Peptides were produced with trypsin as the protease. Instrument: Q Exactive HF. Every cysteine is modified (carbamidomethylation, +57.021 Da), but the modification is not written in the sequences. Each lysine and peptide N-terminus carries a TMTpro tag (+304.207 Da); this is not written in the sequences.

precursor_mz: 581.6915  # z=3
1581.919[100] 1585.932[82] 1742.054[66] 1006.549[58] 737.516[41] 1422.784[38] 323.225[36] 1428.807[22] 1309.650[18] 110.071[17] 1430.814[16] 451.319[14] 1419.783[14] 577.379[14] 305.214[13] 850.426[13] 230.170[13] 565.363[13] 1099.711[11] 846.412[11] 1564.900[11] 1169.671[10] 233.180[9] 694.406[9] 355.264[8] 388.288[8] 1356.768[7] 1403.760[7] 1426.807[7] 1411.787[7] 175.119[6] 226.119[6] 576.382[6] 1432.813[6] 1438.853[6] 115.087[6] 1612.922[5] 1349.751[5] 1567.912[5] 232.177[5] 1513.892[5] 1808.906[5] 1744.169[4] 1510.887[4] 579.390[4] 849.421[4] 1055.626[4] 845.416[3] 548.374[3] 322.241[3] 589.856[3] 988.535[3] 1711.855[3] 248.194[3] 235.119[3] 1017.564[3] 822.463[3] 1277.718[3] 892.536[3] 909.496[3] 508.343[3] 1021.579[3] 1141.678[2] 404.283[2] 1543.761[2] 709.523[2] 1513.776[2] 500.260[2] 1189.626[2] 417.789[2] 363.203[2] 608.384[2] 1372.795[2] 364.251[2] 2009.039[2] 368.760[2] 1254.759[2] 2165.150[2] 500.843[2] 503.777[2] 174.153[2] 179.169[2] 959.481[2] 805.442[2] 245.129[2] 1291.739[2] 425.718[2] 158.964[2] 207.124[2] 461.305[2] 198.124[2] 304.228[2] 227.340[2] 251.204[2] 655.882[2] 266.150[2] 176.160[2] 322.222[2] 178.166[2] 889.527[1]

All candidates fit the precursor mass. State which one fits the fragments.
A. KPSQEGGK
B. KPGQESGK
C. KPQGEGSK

A fits best.

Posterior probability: 99%
Labelled peaks: intact tag at 305.214, b2²⁺ at 417.789, y1 at 451.319, b3²⁺ at 461.305, y7²⁺ at 503.777, y2 at 508.343, y3 at 565.363, b5²⁺ at 589.856, y4 at 694.406, a1 at 709.523, b1 at 737.516, y5-NH3 at 805.442, y5 at 822.463, y6 at 909.496, y7-H2O at 988.535, y7 at 1006.549